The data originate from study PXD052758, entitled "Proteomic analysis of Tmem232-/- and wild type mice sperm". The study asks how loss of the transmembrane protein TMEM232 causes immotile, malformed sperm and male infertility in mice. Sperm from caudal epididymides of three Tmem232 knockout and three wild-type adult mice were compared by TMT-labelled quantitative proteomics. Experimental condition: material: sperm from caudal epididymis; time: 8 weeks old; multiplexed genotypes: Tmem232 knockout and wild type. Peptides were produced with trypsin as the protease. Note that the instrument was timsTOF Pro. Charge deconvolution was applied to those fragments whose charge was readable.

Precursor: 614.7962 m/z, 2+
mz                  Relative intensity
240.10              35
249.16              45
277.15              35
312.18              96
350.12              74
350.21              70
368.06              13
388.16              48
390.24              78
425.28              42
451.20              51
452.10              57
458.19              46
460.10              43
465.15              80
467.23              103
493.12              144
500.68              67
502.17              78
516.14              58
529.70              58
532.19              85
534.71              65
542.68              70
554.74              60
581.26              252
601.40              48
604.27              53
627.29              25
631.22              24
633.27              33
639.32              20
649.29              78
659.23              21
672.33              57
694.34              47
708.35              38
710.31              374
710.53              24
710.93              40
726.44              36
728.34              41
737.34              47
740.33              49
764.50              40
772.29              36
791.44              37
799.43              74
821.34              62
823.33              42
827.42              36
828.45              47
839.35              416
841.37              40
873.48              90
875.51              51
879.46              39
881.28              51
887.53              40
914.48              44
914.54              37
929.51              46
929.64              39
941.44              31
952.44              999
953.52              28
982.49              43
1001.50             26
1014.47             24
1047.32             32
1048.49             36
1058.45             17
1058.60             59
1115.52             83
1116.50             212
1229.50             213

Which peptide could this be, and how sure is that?
IYLEENYER [high]

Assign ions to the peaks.
y(3): 467.23
y(4): 581.26
y(5): 710.31
y(6): 839.35
y(7): 952.44
y(8): 1115.52
b(3): 390.24
y(6)-H2O: 821.34
a(2): 249.16

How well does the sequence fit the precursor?
The theoretical m/z is 614.7959, which gives an error of +0.6 ppm.